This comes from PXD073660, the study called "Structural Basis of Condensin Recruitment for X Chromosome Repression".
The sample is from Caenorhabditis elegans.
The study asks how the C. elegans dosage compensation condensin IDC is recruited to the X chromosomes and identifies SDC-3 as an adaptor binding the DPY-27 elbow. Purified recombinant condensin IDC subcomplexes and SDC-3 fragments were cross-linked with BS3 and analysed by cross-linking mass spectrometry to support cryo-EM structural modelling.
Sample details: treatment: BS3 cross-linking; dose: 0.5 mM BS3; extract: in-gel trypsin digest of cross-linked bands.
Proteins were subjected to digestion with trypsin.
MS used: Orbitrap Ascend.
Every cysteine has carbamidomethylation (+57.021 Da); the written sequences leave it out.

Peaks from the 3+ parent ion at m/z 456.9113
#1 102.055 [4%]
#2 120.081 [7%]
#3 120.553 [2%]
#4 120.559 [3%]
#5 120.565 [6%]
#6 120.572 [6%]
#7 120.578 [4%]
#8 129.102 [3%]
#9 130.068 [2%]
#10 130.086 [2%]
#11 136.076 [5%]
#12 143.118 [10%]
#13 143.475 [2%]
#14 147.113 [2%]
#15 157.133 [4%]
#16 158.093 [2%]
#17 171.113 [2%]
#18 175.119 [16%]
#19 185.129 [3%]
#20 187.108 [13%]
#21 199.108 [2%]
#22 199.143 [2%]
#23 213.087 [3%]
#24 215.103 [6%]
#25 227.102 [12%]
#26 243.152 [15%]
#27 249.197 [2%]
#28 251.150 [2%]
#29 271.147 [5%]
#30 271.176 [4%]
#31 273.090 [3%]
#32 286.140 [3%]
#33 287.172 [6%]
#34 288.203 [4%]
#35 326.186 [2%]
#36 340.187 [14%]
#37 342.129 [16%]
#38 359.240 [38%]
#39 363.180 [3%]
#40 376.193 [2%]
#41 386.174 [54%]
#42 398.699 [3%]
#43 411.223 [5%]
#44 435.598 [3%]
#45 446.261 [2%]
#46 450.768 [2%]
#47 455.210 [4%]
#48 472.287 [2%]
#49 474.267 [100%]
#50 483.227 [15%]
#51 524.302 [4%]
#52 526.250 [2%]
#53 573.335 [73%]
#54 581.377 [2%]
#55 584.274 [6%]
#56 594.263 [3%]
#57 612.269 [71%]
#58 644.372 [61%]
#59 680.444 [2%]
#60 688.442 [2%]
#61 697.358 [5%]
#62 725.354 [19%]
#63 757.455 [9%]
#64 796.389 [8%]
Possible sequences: {"[Delta:H(2)C(2)]-LMDPELAVDALR": "strong, 90%"}
Monoisotopic mass: 1367.7119 Da
Precursor error: +0.1 ppm
Matched peaks:
| m/z | ion |
|---|---|
| 175.119 | y1 +R |
| 288.203 | y2 +L |
| 359.240 | y3 +A |
| 474.267 | y4 +D |
| 573.335 | y5 +V |
| 287.172 | y5++ |
| 644.372 | y6 +A |
| 757.455 | y7 +L |
| 271.147 | b2 +[Delta:H(2)C(2)]-LM |
| 386.174 | b3 +D |
| 483.227 | b4 +P |
| 612.269 | b5 +E |
| 725.354 | b6 +L |
| 796.389 | b7 +A |
| 158.093 | y1-NH3 |
| 271.176 | y2-NH3 |
| 594.263 | b5-H2O |
| 243.152 | a2 |
| 584.274 | a5 |
| 697.358 | a6 |
| 143.118 | int AV-CO |
| 157.133 | int LA-CO |
| 171.113 | int AV |
| 185.129 | int LA |
| 187.108 | int VD-CO |
| 199.108 | int PE-CO |
| 213.087 | int DP |
| 215.103 | int VD |
| 227.102 | int PE |
| 286.140 | int AVD |
| 340.187 | int PEL |
| 342.129 | int DPE |
| 411.223 | int PELA |
| 455.210 | int DPEL |
| 102.055 | imm E |